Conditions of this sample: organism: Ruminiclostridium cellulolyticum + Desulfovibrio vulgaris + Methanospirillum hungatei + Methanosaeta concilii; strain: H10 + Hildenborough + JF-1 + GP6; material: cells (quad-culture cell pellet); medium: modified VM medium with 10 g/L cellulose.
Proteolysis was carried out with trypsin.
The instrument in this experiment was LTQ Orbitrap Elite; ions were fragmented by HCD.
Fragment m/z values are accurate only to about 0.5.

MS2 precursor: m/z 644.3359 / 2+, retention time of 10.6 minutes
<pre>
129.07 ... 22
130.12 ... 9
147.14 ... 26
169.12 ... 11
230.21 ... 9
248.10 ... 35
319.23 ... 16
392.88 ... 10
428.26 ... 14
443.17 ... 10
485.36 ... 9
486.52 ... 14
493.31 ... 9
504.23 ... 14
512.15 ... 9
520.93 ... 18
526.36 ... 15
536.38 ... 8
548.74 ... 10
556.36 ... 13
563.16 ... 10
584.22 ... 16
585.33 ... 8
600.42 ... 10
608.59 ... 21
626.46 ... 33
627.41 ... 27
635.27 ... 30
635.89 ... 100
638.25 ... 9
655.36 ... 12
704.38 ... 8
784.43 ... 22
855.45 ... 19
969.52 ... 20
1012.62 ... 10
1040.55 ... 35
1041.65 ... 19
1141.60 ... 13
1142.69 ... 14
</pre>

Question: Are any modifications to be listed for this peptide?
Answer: No modifications to list.

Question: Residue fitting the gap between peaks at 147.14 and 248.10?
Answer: The match is threonine (T): gap 100.96, residue mass 101.05.

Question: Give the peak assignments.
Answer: 147.14 y1+ +K; 248.10 y2+ +T; 319.23 y3+ +A; 504.23 y5+ +AN; 704.38 y7+ +AE; 584.22 b5+; 655.36 b6+ +A; 784.43 b7+ +E; 392.88 b7++; 855.45 b8+ +A; 428.26 b8++; 969.52 b9+ +N; 485.36 b9++; 1040.55 b10+ +A; 520.93 b10++; 1141.60 b11+ +T; 230.21 y2-H2O+; 638.25 b6-NH3+; 443.17 a4+; 556.36 a5+; 129.07 a1+ or y1-H2O+; 635.27 parent-H2O++; 585.33 b5+ iso1; 1041.65 b10+ iso1

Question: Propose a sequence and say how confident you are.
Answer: RDAQIAEANATK
Confidence: firm
Not ruled out: none

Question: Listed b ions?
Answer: b5, b6, b7, b8, b9, b10 and b11.